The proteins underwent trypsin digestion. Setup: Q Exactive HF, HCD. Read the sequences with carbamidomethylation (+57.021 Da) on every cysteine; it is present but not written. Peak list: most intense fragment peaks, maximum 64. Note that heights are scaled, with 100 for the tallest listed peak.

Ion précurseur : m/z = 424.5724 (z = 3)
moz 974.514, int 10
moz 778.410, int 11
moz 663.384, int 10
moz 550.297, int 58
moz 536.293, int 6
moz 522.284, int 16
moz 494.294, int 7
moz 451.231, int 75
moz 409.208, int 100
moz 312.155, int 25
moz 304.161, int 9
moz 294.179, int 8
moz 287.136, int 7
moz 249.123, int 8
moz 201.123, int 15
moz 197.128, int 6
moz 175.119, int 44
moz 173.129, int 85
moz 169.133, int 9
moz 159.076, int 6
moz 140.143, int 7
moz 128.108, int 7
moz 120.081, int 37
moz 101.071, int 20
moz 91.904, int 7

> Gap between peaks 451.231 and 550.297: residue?
A difference of 99.066 is observed; it matches valine (V), residue mass 99.068.

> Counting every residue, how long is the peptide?
11 residues.

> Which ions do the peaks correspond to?
175.119 -> y1 +R | 304.161 -> y2 +E | 451.231 -> y3 +F | 550.297 -> y4 +V | 663.384 -> y5 +I | 778.410 -> y6 +D | 974.514 -> y8 +PV | 536.293 -> y9^2 +P | 201.123 -> b2 +TV | 494.294 -> b5 +PPV | 287.136 -> y2-NH3 | 173.129 -> a2 | 169.133 -> int. VP-CO | 197.128 -> int. VP | 294.179 -> int. VPP | 312.155 -> int. PVD | 409.208 -> int. PPVD | 120.081 -> Imm-F

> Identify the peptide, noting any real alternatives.
TVPPVDIVFER [near certain]

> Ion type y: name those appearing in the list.
y1, y2, y3, y4, y5, y6, y8 and y9.